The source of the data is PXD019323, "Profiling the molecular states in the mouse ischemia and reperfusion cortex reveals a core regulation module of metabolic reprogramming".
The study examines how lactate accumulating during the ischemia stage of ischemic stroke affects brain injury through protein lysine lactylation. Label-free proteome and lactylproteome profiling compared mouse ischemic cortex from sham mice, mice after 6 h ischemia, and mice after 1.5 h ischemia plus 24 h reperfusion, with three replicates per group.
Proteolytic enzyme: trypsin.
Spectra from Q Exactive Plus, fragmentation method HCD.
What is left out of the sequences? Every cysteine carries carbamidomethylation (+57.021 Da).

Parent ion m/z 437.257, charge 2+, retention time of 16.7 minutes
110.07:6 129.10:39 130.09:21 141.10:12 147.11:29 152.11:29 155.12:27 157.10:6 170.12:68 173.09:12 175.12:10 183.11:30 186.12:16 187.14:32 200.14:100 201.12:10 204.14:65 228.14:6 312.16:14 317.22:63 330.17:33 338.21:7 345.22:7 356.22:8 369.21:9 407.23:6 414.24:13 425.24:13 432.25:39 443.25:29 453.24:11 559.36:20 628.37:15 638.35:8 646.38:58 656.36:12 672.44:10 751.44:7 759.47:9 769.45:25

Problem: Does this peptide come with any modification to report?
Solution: Yes (hydroxyisobutyrylation on K3).

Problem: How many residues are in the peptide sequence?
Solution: It has 7 residues.

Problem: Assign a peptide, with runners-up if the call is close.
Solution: {"NLK[hydroxyisobutyryl]DLGK": "probable"}

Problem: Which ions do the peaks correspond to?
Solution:
y1-H2O 129.10
y1-NH3 130.09
y1 147.11
y2-H2O 186.12
a2 200.14
y2 204.14
b2 228.14
y3 317.22
int(K[hydroxyisobutyryl]D) 330.17
y4-H2O 414.24
b3-NH3 425.24
y4 432.25
int(LK[hydroxyisobutyryl]D) 443.25
y5-H2O 628.37
y5 646.38
y6 759.47